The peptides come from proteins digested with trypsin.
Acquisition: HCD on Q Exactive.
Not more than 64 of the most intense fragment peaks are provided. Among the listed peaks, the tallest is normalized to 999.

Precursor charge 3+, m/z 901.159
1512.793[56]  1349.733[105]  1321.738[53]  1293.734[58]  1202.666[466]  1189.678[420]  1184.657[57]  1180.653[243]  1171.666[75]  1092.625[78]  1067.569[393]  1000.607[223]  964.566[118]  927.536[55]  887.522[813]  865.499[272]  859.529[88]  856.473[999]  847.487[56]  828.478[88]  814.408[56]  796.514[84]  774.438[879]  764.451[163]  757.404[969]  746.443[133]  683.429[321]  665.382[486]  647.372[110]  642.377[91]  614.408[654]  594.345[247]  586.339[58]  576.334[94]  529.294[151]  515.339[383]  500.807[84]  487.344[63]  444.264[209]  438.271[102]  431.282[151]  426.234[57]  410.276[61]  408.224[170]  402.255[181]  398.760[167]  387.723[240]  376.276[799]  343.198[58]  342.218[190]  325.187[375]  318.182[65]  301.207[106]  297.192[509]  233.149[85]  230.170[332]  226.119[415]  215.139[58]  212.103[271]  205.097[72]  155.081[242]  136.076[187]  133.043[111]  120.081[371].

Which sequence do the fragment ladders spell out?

With a charge of 3+, the precursor at m/z 901.159 amounts to 2700.455 Da as a neutral molecule.

y ions read from the C-terminal end; the starting point is water plus a proton (19.018):
y1 376.276: +357.258 = K(+229.16)
y ion 594.345: +218.069 = a gap consistent with A + M(+15.99), or M + S
y ion 665.382: +71.037 = A
y ion 764.451: +99.069 = V
y ion 865.499: +101.048 = T
y ion 964.566: +99.067 = V
y ion 1092.625: +128.059 = a gap consistent with Q, or A + G
y ion 1189.678: +97.053 = P
Interval from the last y ion to the full peptide (MH+): 1511.78 = an open gap

b series from the N-terminal end, starting value H+ (1.007):
b1 301.207: +300.200 = A with the terminal +229.16
b2 402.255: +101.048 = T
b3 515.339: +113.084 = L/I
b4 614.408: +99.069 = V
b5 774.438: +160.030 = C(+57.02)
b6 887.522: +113.084 = L/I
b7 1000.607: +113.085 = L/I
b9 1202.666: +202.059 = a gap consistent with A + M, or D + S
b10 1349.733: +147.067 = F
b11 1512.793: +163.060 = Y

From these steps alone: [TMT6plex]-ATLVC[Carbamidomethyl]LL{202.059}FYP{128.059}VTVA{218.069}K[TMT6plex]. Any L could be I.

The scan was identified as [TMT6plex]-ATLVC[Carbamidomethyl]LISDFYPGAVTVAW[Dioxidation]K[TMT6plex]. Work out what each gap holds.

202.059 = SD (calculated 202.059)
128.059 = GA (calculated 128.059)
218.069 = W[Dioxidation] (calculated 218.069)
Total: 2700.460 Da calculated, 2700.455 Da from the precursor.

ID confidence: very likely, 90%
Assignments: F immonium (120.081), C(cam) immonium (133.043), Y immonium (136.076), int PG (155.081), int TL (215.139), int PGA (226.119), tag ion (230.170), b1 (301.207), int PGAV (325.187), y1 (376.276), b2 (402.255), int PGAVT (426.234), a3 (487.344), b3 (515.339), y2-H2O (576.334), y9-H2O 2+ (586.339), y2 (594.345), b4 (614.408), y3-H2O (647.372), y3 (665.382), y4-H2O (746.443), y4 (764.451), b5 (774.438), y5-H2O (847.487), a6 (859.529), y5 (865.499), b6 (887.522), y6 (964.566), b7 (1000.607), y8 (1092.625), y9-H2O (1171.666), b9-H2O (1184.657), y9 (1189.678), b9 (1202.666), a10 (1321.738), b10 (1349.733), b11 (1512.793)